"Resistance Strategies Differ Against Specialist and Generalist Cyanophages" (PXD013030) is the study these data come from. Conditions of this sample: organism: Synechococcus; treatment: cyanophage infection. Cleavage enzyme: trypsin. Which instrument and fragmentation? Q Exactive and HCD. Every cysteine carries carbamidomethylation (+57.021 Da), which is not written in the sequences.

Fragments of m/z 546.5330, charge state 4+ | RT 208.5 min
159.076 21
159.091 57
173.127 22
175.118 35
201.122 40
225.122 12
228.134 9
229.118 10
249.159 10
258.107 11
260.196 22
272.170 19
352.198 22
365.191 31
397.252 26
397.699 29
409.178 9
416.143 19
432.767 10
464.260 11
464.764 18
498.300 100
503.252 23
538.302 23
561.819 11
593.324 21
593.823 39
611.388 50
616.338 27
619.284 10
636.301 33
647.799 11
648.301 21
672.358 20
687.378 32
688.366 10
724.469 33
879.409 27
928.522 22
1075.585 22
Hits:
* LNHVGDWGTQFGM(+15.99)LITHLK - 99%
Modified residues: oxidation on M13; Formula: C99H151N27O27S; Share of listed intensity explained: 68%; Stretches of unproven order: L1-N2, G5-D6, W7-G8, T9-Q10, G12-M13, L18-K19
Peak assignments:
159.076 21 internal GT
159.091 57 Imm-W
173.127 22 ?
175.118 35 ?
201.122 40 ?
225.122 12 ?
228.134 9 b2
229.118 10 ?
249.159 10 ?
258.107 11 ?
260.196 22 y2
272.170 19 ?
352.198 22 internal ITH
365.191 31 b3
397.252 26 y3
397.699 29 ?
409.178 9 internal HVGD
416.143 19 ?
432.767 10 y8-64^2+
464.260 11 b4
464.764 18 y8^2+
498.300 100 y4
503.252 23 ?
538.302 23 y9^2+
561.819 11 ?
593.324 21 y10-18^2+
593.823 39 y10-17^2+
611.388 50 y5
616.338 27 ?
619.284 10 b6-17
636.301 33 b6
647.799 11 b12-18^2+
648.301 21 b12-17^2+
672.358 20 y12-18^2+
687.378 32 ?
688.366 10 ?
724.469 33 y6
879.409 27 b8
928.522 22 y8
1075.585 22 y9